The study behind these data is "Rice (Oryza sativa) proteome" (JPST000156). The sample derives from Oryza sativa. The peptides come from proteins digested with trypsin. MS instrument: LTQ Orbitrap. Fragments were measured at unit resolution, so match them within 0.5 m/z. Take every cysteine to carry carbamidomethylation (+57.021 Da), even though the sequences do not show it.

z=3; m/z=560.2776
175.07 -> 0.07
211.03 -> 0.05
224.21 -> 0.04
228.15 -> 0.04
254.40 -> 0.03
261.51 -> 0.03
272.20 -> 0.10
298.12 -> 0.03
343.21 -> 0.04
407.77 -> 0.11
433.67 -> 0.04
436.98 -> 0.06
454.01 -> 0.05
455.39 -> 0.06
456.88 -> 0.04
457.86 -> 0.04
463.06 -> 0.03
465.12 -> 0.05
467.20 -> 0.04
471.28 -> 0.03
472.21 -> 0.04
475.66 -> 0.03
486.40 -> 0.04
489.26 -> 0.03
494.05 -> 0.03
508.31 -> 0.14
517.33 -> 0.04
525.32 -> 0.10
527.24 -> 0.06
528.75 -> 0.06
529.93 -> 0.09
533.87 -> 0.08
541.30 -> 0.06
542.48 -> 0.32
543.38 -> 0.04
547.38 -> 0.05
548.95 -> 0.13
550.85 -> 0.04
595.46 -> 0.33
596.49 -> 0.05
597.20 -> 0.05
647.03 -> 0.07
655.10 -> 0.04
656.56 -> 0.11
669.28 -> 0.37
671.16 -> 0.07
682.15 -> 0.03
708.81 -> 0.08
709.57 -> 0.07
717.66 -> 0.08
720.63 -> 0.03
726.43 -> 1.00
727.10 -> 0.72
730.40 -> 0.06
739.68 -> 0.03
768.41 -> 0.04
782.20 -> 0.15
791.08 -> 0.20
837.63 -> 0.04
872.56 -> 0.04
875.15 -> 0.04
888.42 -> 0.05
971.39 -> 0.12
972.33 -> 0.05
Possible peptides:
1. VQDIRDDEISWFR	99%
Molecular formula: C74H111N21O24; Calculated mass: 1677.8111 Da; Error: -0.1 ppm; Bond coverage: 6 of 12; Order taken from the database: V1-Q2, I4-E8, W11-F12
Fragment assignments: 175.07 (y1); 228.15 (b2); 343.21 (b3); 486.40 (b8(2+)); 508.31 (y3); 525.32 (y8-H2O(2+)); 542.48 (b9(2+)); 595.46 (y4); 596.49 (y4 isotope); 669.28 (y10(2+)); 717.66 (y11-H2O(2+) or y11-NH3(2+)); 726.43 (y11(2+)); 782.20 (y12-NH3(2+)); 971.39 (b8); 972.33 (b8 isotope)